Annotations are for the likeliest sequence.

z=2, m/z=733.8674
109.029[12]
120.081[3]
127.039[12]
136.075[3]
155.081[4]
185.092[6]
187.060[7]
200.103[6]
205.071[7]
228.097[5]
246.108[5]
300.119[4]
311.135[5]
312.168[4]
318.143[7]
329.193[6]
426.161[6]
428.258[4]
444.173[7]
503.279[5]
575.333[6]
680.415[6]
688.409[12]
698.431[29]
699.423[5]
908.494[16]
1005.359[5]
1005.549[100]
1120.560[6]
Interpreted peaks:
329.193	y3 +GPR
428.258	y4 +V
575.333	y5 +F
688.409	y6 +L
908.494	y8 +GY
1005.549	y9 +P
503.279	y9(2+)
1120.560	y10 +D
246.108	b3 +SGT
312.168	y3-NH3
228.097	b3-H2O
444.173	b5-H2O
155.081	int PG
318.143	int PGY
120.081	imm(F)
136.075	imm(Y)
Rank 1: SGTTDPGYLFVGPR
Conf.: secure
Other possibilities: none
Mods: none
Bonds covered: 8 of 13
Protein: ASST-domain-containing protein (AFUA_2G04535, A4D9U1)
Location: 45-58
Observed mass: 1465.720 Da
Residues the ladder does not order: S1-T3, G7-Y8, G12-R14

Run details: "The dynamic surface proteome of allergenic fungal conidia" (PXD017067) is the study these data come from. The study profiles surface-exposed and secreted proteins of allergenic fungal conidia by trypsin shaving, comparing the Aspergillus fumigatus surface proteome across growth temperatures and germination stages, and extends the comparison to Alternaria alternata, Penicillium rubens and Cladosporium herbarum. Digestion: trypsin. The data come from Q Exactive.